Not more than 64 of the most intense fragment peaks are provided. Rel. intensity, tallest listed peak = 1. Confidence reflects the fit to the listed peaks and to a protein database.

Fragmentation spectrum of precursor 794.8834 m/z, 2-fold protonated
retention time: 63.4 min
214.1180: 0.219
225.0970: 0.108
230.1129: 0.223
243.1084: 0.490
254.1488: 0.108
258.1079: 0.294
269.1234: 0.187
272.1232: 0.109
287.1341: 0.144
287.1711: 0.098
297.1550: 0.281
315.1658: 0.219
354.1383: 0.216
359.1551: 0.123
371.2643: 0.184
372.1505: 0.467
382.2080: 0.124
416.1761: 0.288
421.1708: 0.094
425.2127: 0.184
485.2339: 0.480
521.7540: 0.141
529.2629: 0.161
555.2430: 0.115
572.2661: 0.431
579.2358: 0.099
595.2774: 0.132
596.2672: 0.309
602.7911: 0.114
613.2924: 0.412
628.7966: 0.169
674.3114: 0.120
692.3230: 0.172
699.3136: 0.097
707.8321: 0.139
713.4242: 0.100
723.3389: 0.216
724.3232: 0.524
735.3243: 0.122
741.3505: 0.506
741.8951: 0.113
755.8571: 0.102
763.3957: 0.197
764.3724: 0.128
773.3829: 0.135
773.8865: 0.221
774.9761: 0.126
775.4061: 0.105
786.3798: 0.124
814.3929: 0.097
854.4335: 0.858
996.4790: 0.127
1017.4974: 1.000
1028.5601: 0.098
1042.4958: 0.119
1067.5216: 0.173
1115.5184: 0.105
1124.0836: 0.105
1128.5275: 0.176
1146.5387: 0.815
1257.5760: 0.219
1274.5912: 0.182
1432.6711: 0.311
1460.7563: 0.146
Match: (carb)-LGTQEYLQQLESH 99%
Modified residues: carbamylation on the N-terminus
Calculated monoisotopic mass: 1587.7529 Da
Cleavages seen: 11 of 12
Protein match: Enhancer of mRNA-decapping protein 4 (EDC4, Q6P2E9)
Residues: 1143-1155
Neutral mass: 1587.752 Da
Fragment matches: 214.1180 = b2+, 225.0970 = y2-H2O+, 230.1129 = int. TQ, 243.1084 = y2+, 258.1079 = int. QE, 269.1234 = int. GTQ-H2O, 287.1341 = int. GTQ, 287.1711 = a3+, 297.1550 = b3-H2O+, 315.1658 = b3+, 354.1383 = y3-H2O+, 359.1551 = int. TQE, 372.1505 = y3+, 416.1761 = int. GTQE, 421.1708 = int. QEY, 425.2127 = b4-H2O+, 485.2339 = y4+, 555.2430 = b5-NH3+, 572.2661 = b5+, 595.2774 = y5-H2O+, 596.2672 = y5-NH3+, 613.2924 = y5+, 628.7966 = y10-H2O++, 707.8321 = y12-H2O++, 723.3389 = y6-H2O+, 724.3232 = y6-NH3+, 735.3243 = b6+, 741.3505 = y6+, 854.4335 = y7+, 1017.4974 = y8+, 1128.5275 = y9-H2O+, 1146.5387 = y9+, 1257.5760 = y10-NH3+, 1274.5912 = y10+, 1432.6711 = y12+

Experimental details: The material is from Homo sapiens. Recorded for this sample: strain: BT-474; material: cultured breast cancer cells; extract: full proteome, hydrophilic strong anion exchange fractionation; fraction: 20. Which fragmentation method? HCD.